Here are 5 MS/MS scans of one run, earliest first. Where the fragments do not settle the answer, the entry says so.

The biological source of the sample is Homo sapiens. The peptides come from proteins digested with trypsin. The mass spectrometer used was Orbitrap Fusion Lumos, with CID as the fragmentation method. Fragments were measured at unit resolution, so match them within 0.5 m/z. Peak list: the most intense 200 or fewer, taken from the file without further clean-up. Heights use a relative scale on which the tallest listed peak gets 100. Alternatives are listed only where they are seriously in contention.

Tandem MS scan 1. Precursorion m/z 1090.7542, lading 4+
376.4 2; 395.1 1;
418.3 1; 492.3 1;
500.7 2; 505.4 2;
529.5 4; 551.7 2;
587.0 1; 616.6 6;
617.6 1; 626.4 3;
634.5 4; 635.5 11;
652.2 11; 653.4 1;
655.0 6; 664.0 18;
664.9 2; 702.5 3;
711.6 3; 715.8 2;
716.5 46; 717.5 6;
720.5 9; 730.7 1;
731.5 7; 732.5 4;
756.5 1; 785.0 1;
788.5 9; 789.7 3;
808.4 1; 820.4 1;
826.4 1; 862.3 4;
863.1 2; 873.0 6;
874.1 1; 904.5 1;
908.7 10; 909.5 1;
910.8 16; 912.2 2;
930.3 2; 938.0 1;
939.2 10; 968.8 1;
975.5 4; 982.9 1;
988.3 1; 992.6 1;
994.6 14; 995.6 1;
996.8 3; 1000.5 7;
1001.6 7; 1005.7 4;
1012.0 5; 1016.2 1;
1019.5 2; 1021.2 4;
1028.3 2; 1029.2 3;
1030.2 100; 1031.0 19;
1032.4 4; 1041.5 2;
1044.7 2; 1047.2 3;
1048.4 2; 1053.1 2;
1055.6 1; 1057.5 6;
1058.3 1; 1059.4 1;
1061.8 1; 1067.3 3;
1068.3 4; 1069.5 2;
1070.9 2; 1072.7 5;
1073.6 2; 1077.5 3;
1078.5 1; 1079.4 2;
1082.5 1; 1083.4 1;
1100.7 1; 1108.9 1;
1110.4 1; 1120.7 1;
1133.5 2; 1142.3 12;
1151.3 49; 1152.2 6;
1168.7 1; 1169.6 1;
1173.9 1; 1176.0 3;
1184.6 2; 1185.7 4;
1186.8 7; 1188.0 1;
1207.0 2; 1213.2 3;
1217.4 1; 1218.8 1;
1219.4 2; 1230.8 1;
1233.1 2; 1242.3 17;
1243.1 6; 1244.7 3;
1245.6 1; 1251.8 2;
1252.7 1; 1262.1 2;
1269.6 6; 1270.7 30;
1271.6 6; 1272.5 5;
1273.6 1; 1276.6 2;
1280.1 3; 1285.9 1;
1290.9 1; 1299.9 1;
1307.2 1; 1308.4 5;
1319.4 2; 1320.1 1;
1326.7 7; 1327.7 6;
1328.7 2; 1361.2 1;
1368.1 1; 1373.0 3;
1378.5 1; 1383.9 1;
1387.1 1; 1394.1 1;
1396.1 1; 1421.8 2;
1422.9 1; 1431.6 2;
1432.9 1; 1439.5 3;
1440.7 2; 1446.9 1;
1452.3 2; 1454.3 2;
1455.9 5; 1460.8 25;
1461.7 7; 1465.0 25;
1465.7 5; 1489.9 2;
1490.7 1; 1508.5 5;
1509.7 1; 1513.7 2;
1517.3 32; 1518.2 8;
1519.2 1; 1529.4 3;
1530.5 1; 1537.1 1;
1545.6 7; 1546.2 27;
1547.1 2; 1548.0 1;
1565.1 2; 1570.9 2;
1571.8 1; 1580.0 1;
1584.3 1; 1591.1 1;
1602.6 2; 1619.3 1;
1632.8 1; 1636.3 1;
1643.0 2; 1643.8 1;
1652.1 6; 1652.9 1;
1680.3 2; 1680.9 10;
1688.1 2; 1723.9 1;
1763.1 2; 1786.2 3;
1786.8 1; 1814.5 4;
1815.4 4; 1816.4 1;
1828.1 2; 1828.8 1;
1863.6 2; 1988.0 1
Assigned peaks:
  1030.2 b(19)++
  1151.3 y(21)++
  716.5 b(12)++
  1517.3 b(29)++
  1270.7 b(24)++
  1460.8 b(28)++
  1465.0 y(28)++
  664.0 y(11)++
  1242.3 b(23)++
  910.8 y(16)++
  994.6 b(18)++
  1142.3 y(21)-H2O++
  635.5 y(10)++
  652.2 b(11)++
  908.7 b(16)++
  939.2 y(17)++
  720.5 y(12)++
  788.5 y(5)
  731.5 y(4)
  1000.5 y(7)
  1326.7 y(11)
  1186.8 y(22)++
  873.0 b(15)++
  1652.1 b(32)++
  1327.7 y(11) 13C
  1269.6 y(10)
  1057.5 y(8)
  1308.4 y(25)++
  634.5 y(3)
  732.5 y(4) 13C
  529.5 y(8)++
  1529.4 y(29)++
  789.7 y(5) 13C
  505.4 y(2)
  1251.8 y(10)-H2O
  1863.6 b(37)++
  1319.4 b(25)++
  1058.3 y(8) 13C
  1252.7 y(10)-H2O 13C
Best hit: (+229.16)-EELRGGGGDMAEPSEAGDAPPDDGPPGELGPDGPDGPEEK(+229.16) picked at isotope +1 (confidence 99%)
Molecular formula: C176[13C]8H282N46[15N]2O72S | Cleavages seen: 18 of 39 | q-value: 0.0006 | Protein: U1 small nuclear ribonucleoprotein 70 kDa (SNRNP70, P08621) | Residues: 307-346 | Organism: Homo sapiens

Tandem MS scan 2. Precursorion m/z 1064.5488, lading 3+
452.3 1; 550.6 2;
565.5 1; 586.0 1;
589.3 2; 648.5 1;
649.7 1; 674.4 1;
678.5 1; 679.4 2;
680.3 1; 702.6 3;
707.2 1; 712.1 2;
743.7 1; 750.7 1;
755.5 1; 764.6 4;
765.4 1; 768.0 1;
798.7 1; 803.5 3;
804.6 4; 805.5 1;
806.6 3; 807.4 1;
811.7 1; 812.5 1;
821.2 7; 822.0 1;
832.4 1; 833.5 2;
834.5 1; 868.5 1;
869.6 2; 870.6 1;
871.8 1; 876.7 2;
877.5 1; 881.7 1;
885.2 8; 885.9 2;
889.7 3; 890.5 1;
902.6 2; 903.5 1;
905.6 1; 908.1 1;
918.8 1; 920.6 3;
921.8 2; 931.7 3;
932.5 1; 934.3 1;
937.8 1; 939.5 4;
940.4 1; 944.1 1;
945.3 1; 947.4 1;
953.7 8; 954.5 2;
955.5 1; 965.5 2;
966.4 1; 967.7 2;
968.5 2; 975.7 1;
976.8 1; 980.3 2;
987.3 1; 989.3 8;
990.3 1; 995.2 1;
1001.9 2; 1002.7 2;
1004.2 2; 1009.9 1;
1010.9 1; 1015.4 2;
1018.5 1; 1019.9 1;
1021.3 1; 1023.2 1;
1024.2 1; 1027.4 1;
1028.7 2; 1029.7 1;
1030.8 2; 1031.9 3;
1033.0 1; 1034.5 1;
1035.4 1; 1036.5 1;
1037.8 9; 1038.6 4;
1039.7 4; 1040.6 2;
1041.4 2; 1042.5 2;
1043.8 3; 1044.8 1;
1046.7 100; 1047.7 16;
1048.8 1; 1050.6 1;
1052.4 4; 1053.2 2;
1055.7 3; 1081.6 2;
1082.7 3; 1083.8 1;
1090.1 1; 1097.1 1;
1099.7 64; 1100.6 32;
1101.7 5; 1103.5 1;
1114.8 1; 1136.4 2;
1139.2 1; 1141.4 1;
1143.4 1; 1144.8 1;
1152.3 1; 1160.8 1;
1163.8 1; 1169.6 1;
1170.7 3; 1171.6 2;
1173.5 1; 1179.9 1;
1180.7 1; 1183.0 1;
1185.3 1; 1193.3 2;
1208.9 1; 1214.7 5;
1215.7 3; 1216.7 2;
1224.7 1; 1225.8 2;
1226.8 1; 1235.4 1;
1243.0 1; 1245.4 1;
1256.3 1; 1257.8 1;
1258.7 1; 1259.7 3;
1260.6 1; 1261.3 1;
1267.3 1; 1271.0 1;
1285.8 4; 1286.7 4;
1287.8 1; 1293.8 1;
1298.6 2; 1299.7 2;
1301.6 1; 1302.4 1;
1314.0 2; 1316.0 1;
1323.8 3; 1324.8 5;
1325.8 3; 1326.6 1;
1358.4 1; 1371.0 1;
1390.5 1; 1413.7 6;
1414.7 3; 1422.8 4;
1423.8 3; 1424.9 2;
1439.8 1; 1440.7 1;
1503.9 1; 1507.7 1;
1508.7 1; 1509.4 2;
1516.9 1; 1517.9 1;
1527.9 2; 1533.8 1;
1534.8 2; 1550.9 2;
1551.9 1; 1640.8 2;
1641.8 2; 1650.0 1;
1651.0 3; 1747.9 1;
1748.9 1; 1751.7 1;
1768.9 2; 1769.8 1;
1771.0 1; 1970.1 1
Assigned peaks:
  1046.7 b(16)++
  1099.7 y(9)
  1100.6 y(9) 13C
  1037.8 b(16)-H2O++
  885.2 b(13)++
  989.3 b(15)++
  953.7 b(14)++
  821.2 b(12)++
  1413.7 b(10)
  1214.7 y(10)
  1285.8 y(11)
  1422.8 y(12)
  1286.7 y(11) 13C
  889.7 y(15)++
  1170.7 b(8)
  1082.7 y(9)-NH3
  1215.7 y(10) 13C
  920.6 b(6)
  1640.8 b(12)
  1171.6 b(8) 13C
  833.5 b(5)
  1298.6 b(9)
  589.3 b(3)
  1641.8 b(12) 13C
  1550.9 y(13)
  1299.7 b(9) 13C
  834.5 b(5) 13C
  1083.8 y(9)-NH3 13C
  1551.9 y(13) 13C
Best hit: (+229.16)-DLMLMSHLQDNIQHADPPVQILYNR picked at isotope +1 (confidence 99%)
Molecular formula: C137[13C]4H225N38[15N]O41S2 | Cleavages seen: 11 of 24 | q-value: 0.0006

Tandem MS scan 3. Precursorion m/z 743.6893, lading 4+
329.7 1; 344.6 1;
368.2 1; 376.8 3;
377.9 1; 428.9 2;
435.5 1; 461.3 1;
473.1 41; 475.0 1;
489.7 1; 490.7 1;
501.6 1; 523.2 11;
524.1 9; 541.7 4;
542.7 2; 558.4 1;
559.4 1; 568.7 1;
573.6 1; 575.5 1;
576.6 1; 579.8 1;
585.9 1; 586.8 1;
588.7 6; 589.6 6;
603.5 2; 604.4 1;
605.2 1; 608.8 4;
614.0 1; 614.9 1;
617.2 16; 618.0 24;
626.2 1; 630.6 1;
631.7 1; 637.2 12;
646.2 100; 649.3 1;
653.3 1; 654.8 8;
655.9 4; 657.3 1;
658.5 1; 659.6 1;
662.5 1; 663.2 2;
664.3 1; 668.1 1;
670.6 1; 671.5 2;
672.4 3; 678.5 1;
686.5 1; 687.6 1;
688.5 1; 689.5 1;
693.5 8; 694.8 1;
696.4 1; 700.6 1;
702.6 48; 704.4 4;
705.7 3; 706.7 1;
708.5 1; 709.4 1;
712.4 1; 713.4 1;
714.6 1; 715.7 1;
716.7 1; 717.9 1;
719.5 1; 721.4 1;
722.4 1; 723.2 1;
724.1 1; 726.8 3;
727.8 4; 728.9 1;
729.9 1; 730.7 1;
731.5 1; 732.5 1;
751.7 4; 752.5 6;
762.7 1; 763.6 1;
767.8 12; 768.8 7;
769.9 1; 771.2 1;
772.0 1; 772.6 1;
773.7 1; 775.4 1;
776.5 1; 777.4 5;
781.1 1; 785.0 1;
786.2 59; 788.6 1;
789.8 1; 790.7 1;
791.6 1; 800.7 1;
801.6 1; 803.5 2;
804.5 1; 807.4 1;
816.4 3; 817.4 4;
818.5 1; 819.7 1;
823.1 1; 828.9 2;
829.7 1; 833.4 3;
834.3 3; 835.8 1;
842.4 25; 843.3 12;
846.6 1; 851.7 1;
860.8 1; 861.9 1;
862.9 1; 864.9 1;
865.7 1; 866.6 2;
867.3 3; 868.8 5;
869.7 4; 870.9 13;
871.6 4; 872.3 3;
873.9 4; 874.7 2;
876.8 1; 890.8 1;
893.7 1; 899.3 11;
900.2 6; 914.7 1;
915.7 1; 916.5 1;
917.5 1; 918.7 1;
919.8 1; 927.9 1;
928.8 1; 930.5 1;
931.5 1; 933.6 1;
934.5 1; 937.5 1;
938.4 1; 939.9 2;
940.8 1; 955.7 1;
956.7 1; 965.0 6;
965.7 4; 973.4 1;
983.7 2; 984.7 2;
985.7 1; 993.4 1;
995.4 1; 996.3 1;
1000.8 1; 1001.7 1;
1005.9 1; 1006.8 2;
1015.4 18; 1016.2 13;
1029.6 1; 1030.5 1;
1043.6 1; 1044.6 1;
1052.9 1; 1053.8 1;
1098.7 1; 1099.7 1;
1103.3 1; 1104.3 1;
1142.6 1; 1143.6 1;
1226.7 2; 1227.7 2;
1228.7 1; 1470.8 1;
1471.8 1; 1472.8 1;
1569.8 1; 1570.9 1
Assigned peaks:
  842.4 b(13)++
  1015.4 b(17)++
  617.2 y(7)++
  870.9 b(14)++
  899.3 b(15)++
  523.2 y(5)++ or b(3)-H2O
  868.8 b(6)
  751.7 y(10)++
Best hit: (+229.16)-VVLLLTDDQDEVLGGMTPLK(+229.16)K(+229.16) (confidence 85%)
Molecular formula: C125[13C]12H234N27[15N]3O39S | Error: -0.1 ppm | Cleavages seen: 6 of 20 | Protein: N-acetylglucosamine-6-sulfatase (GNS, P15586) | Residues: 49-69 | Organism: Homo sapiens | Cleavage: one end was not made by the enzyme

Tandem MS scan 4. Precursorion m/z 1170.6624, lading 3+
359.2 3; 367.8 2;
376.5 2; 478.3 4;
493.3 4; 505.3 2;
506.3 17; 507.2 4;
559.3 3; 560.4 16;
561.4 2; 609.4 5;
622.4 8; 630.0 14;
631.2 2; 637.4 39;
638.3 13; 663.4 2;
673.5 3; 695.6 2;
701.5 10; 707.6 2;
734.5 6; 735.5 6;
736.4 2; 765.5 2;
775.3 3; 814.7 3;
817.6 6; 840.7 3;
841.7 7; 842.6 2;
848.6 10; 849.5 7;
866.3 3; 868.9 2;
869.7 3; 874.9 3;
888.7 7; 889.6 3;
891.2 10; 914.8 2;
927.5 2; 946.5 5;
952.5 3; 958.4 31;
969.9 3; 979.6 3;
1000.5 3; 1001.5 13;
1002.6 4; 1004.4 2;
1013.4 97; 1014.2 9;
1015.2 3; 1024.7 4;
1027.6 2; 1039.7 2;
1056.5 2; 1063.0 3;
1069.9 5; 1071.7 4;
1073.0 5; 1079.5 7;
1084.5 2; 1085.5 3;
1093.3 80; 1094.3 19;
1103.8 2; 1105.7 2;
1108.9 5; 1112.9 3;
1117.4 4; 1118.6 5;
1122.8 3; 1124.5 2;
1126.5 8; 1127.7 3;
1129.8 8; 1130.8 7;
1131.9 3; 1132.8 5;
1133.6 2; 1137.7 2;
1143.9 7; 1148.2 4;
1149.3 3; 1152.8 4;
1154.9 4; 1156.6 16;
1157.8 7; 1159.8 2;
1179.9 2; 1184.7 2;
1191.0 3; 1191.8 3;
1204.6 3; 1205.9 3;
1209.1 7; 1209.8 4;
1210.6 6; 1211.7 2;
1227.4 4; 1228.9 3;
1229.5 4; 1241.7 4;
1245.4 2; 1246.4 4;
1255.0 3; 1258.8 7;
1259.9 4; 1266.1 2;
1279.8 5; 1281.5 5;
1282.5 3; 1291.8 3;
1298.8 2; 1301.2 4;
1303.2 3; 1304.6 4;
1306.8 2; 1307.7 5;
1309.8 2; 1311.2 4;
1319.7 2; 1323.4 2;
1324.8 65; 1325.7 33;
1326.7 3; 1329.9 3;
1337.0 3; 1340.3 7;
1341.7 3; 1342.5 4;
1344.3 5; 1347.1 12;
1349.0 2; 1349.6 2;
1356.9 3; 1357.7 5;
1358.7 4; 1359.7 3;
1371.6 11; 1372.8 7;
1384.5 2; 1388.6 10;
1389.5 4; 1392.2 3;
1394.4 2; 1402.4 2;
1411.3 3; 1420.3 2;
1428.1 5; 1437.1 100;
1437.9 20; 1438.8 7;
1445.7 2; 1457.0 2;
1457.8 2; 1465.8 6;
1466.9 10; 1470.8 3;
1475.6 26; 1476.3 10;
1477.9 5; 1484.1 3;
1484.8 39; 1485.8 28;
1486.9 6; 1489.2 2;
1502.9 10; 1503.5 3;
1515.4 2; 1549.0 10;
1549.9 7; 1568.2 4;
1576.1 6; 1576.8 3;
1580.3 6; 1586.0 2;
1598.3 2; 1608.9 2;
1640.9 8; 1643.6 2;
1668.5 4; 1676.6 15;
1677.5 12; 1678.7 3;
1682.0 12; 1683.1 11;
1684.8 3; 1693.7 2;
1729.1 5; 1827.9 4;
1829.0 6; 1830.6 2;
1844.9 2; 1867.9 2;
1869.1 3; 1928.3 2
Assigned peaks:
  1437.1 y(22)++
  1013.4 y(14)++
  1093.3 b(15)++
  1324.8 y(10)
  1484.8 b(11)
  637.4 b(3)
  1325.7 y(10) 13C
  958.4 y(22)+++
  1485.8 b(11) 13C
  1475.6 b(22)++
  506.3 b(2)
  560.4 y(3)
  1156.6 y(8)
  630.0 b(9)++
  1001.5 b(7)
  638.3 b(3) 13C
  1682.0 y(11)
  1347.1 b(20)++
  1371.6 b(10)
  1683.1 y(11) 13C
  1388.6 y(21)++
  891.2 y(12)++
  1129.8 b(8)
  1126.5 y(16)++
  1130.8 b(8) 13C
  1372.8 b(10) 13C
  1258.8 b(9)
  1157.8 y(8) 13C
  817.6 y(5)
  1829.0 b(14) 13C
  734.5 b(4)
  946.5 y(6)
  1827.9 b(14)
  478.3 a(2)
  507.2 b(2) 13C
  1259.9 b(9) 13C
  1002.6 b(7) 13C
  1928.3 y(13)
  561.4 y(3) 13C
Best hit: (+229.16)-EFMPPGLQELIPFVK(+229.16)PAPIEQEPSK(+229.16) picked at isotope +1 (confidence 99%)
Molecular formula: C156[13C]12H265N32[15N]3O43S | Cleavages seen: 16 of 24 | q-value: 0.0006 | Protein: Serine--tRNA ligase, cytoplasmic (SARS1, P49591) | Residues: 458-482 | Organism: Homo sapiens

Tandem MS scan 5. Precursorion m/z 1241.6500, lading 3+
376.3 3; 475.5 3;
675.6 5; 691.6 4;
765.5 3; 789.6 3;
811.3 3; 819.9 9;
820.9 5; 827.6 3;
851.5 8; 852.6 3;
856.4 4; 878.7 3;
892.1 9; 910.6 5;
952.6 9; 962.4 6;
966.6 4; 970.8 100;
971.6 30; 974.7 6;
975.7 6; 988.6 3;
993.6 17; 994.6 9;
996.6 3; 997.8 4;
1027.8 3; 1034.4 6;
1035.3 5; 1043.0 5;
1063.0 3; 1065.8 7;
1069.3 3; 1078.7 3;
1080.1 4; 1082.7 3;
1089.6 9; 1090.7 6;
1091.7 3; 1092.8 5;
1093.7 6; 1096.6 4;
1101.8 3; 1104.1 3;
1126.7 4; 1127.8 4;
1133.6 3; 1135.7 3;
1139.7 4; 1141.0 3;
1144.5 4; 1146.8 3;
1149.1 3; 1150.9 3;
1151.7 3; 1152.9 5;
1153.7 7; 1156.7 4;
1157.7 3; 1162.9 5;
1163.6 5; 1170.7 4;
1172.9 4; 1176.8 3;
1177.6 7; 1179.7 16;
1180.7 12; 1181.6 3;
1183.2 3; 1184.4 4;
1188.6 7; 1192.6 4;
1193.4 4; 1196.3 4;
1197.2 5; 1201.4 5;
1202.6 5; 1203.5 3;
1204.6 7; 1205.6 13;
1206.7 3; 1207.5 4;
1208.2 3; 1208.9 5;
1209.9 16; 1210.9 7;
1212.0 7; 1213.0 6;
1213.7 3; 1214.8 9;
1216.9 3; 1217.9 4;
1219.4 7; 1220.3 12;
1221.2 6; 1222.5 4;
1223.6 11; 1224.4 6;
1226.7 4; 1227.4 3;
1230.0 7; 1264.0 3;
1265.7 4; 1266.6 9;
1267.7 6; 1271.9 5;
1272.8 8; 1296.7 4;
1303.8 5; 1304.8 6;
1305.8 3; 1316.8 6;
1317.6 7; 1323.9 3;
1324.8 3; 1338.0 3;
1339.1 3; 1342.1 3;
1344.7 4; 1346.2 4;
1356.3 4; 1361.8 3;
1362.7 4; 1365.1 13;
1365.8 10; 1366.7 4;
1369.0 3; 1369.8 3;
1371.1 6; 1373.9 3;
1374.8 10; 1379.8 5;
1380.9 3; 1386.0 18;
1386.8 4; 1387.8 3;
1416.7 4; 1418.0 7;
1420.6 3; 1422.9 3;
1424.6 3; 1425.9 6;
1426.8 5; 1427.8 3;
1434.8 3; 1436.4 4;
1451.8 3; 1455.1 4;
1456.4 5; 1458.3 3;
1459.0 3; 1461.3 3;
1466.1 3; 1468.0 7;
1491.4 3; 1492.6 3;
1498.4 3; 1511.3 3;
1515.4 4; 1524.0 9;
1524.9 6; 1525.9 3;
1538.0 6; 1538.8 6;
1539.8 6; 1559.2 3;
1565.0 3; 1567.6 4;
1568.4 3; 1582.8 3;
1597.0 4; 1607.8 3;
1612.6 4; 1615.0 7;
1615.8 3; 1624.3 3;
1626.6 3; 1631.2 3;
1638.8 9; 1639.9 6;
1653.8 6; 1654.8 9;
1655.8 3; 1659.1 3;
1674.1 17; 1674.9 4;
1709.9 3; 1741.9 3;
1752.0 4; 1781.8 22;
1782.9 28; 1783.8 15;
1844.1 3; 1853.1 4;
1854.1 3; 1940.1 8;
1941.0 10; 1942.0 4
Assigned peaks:
  970.8 y(15)++
  1782.9 b(14) 13C
  1781.8 b(14)
  993.6 b(7)
  1179.7 b(8)
  1209.9 b(20)++
  1365.1 y(22)++ or b(23)-H2O++
  1180.7 b(8) 13C
  1223.6 y(20)++
  1941.0 y(15) 13C
  1524.0 b(25)++
  1089.6 y(7)
  994.6 b(7) 13C
  1940.1 y(15)
  974.7 y(6)
  1653.8 b(12)
  1090.7 y(7) 13C
  1303.8 y(9)
  765.5 b(5)
  376.3 y(1)
  475.5 y(2)
Best hit: (+229.16)-EGIHVLDWPFDDGAPPSNQIVDDWLSLVK(+229.16) picked at isotope +2 (confidence 50%) or (+229.16)-EGIHVLDWPFDDGAPPSN(+0.98)QIVDDWLSLVK(+229.16) picked at isotope +1 (confidence 30%) or (+229.16)-EGIHVLDWPFDDGAPPSNQ(+0.98)IVDDWLSLVK(+229.16) picked at isotope +1 (confidence 10%)
The extra dalton could be deamidation or an isotope peak.
Protein: Protein tyrosine phosphatase type IVA 1 (PTP4A1, Q93096) | Residues: 61-89 | Organism: Homo sapiens